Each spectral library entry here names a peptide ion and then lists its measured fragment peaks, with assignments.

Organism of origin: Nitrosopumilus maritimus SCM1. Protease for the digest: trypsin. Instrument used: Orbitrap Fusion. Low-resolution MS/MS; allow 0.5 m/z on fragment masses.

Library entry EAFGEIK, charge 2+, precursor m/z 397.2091
102.1[5] [a1]
110.1[9]
120.1[100] [imm. F]
121.2[7]
127.2[1]
129.2[15] [y1-H2O]
130.1[12]
132.2[1]
136.1[1]
147.2[24] [y1]
148.1[1]
155.1[26]
156.1[3]
159.1[4]
170.1[4]
173.2[13] [a2]
175.2[4]
177.2[1]
183.1[13] [b2-H2O]
184.1[1]
187.1[9]
191.2[4]
195.1[2]
197.2[2]
201.2[4] [b2]
205.1[7]
215.1[2]
219.2[4]
242.2[4] [y2-H2O]
243.2[3]
260.3[37] [y2]
261.2[4]
276.2[1]
282.2[2]
288.2[3]
297.2[11] [y5++]
297.7[3]
300.1[2]
302.2[2]
303.2[1]
306.2[2]
330.2[5] [b3-H2O]
334.2[20]
335.2[3]
359.3[1]
371.3[8] [y3-H2O]
372.3[1]
387.2[3] [b4-H2O]
389.3[4] [y3]
405.3[2] [b4]
417.3[1]
419.2[3]
428.3[3] [y4-H2O]
429.2[1]
446.3[67] [y4]
447.3[17] [y4 isotope]
546.3[5]
547.3[2]
563.4[4]
564.3[1]
575.4[1]
583.3[2]
593.4[26] [y5]
594.4[8] [y5 isotope]
664.4[3] [y6]
Certainty: 99%

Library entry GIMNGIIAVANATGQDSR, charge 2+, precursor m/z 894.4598
143.1[11] [a2]
171.1[7] [b2]
172.1[7]
200.1[5]
201.1[8]
229.1[8]
240.1[5]
246.1[8]
262.2[23] [y2]
285.2[12]
286.2[8]
303.1[9]
341.2[6]
342.3[10]
343.1[11]
370.2[5]
371.2[10]
380.2[6]
399.2[8] [b4-NH3]
401.2[5]
410.2[7]
416.2[7] [b4]
427.3[8]
428.2[7]
429.2[6]
438.2[13]
439.2[7]
455.3[6] [b5-H2O]
456.2[18] [b5-NH3]
457.2[7] [b5-NH3 isotope]
473.3[11] [b5]
484.2[9]
493.3[6]
512.3[6]
541.3[31]
542.4[8]
545.2[5]
551.3[9]
558.3[17] [a6]
562.4[23] [y5]
563.1[7]
568.3[7] [b6-H2O]
569.3[28] [b6-NH3]
570.3[10] [b6-NH3 isotope]
586.3[9] [b6]
612.3[7]
633.3[6]
640.4[11]
641.3[9]
649.3[8]
657.4[5]
663.3[19] [y6]
682.3[5] [b7-NH3]
700.4[7]
728.4[7]
734.4[15] [y7]
735.4[7] [y7 isotope]
753.4[7] [b8-NH3]
777.5[6]
826.4[21]
827.4[11]
848.4[32] [y8]
849.4[11] [y8 isotope]
852.8[7]
863.4[6]
877.0[6]
885.7[6] [parent-H2O++]
886.2[6]
919.4[72] [y9]
919.9[7]
920.5[39]
925.5[14]
926.5[11]
927.5[6]
1018.6[47] [y10]
1019.6[33] [y10 isotope]
1020.6[6]
1038.6[22]
1039.5[17]
1089.6[99] [y11]
1090.6[58] [y11 isotope]
1091.6[16]
1137.6[8]
1138.7[9]
1185.7[9] [y12-NH3]
1202.6[96] [y12]
1203.7[100]
1204.6[14]
1219.8[10]
1220.7[9]
1238.7[8]
1239.7[12]
1315.7[7] [y13]
1316.8[11]
1332.7[6]
1372.8[23] [y14]
1373.8[12] [y14 isotope]
1374.8[5]
1401.7[6]
1402.8[6]
Certainty: 99%

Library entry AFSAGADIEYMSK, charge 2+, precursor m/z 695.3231
120.2[71] [imm. F]
129.2[22] [y1-H2O]
130.2[15]
131.1[19]
136.1[9] [imm. Y]
147.2[18] [y1]
159.1[15]
171.1[8]
173.2[11]
175.1[6]
185.2[6]
187.2[10]
191.1[100] [a2]
192.2[9]
198.1[7]
201.2[9] [b2-H2O]
215.2[6]
216.2[14] [y2-H2O]
217.1[18] [y2-NH3]
219.1[55] [b2]
229.2[7]
234.2[39] [y2]
235.2[9]
244.2[7]
245.2[8]
247.2[7]
260.2[19]
261.2[7]
262.2[11]
272.2[6]
287.2[9]
288.2[42] [b3-H2O]
306.2[24] [b3]
315.2[7]
319.2[9]
330.2[7]
331.3[10]
340.2[9]
357.3[6]
358.3[11]
359.2[14] [b4-H2O]
365.3[20] [y3]
375.3[10]
384.2[7]
389.2[7]
402.2[9]
406.2[6] [a5]
486.3[7]
487.3[7]
488.3[8]
515.3[7]
518.3[11]
521.3[6]
528.3[31] [y4]
529.4[10] [y4 isotope]
537.3[6]
577.4[9]
606.3[6]
607.3[7]
617.4[6]
626.3[6]
627.4[6]
632.4[6]
638.4[8]
649.3[6]
650.8[6]
657.4[33] [y5]
658.4[7] [y5 isotope]
686.4[6] [parent-H2O++]
692.4[6]
729.4[6]
737.4[10]
738.4[8]
765.4[7]
770.4[26] [y6]
771.4[7] [y6 isotope]
777.5[16]
778.4[9]
783.2[6]
789.5[6]
807.4[11]
825.4[7]
842.5[6]
843.5[6]
849.3[6]
864.4[9]
885.5[42] [y7]
886.5[16] [y7 isotope]
888.4[10]
938.1[7]
956.5[25] [y8]
957.5[13] [y8 isotope]
962.5[9]
1013.5[99] [y9]
1014.5[53] [y9 isotope]
1084.5[41] [y10]
1085.5[24] [y10 isotope]
1153.6[7] [y11-H2O]
1171.6[80] [y11]
1172.6[45] [y11 isotope]
Certainty: 99%

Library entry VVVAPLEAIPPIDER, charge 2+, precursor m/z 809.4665
136.1[1]
169.1[2]
171.1[11] [a2]
175.2[2] [y1]
183.2[4]
199.1[20] [b2]
201.1[1]
211.1[4]
225.1[1]
229.0[1]
253.2[3]
270.2[9] [a3]
282.2[2]
298.2[32] [b3]
299.2[3]
304.2[15] [y2]
305.2[3]
312.2[1]
314.2[1]
340.2[9]
341.2[6]
369.3[9] [b4]
370.2[1] [b4 isotope]
383.3[1]
395.3[1]
411.3[23] [y7-H2O++]
412.2[1]
419.2[2] [y3]
438.3[1]
466.3[2] [b5]
482.3[5]
483.3[1]
496.3[4]
510.3[3]
512.4[1]
524.3[11]
524.6[2]
525.3[1]
552.3[1]
553.4[2]
567.4[3]
579.4[2]
581.3[3]
595.3[5]
609.4[3]
611.4[1]
623.3[1]
625.4[6] [y11++]
625.9[1]
629.4[4] [y5]
630.3[1] [y5 isotope]
633.4[2]
637.4[1]
653.0[1]
660.9[3] [y12++]
661.3[2]
661.9[1]
666.4[3]
680.2[1]
680.5[3] [a7]
681.5[2]
694.5[5]
705.5[1]
708.4[5]
709.4[5]
722.5[3]
726.4[100] [y6]
726.9[2]
727.4[20]
775.5[2]
779.5[4] [b8]
793.5[4]
794.6[2]
821.5[2]
839.5[12] [y7]
839.9[1]
840.5[4]
874.6[2]
892.5[2]
910.5[17] [y8]
911.5[4] [y8 isotope]
1008.4[1]
1034.5[1]
1039.6[14] [y9]
1040.6[6] [y9 isotope]
1102.6[1]
1103.7[2]
1104.7[1]
1132.6[1]
1152.7[6] [y10]
1153.6[1] [y10 isotope]
1232.8[2]
1249.7[72] [y11]
1250.7[32] [y11 isotope]
1251.1[3]
1251.9[1]
1320.8[11] [y12]
1321.7[6] [y12 isotope]
1419.9[5] [y13]
1420.7[3] [y13 isotope]
Certainty: 99%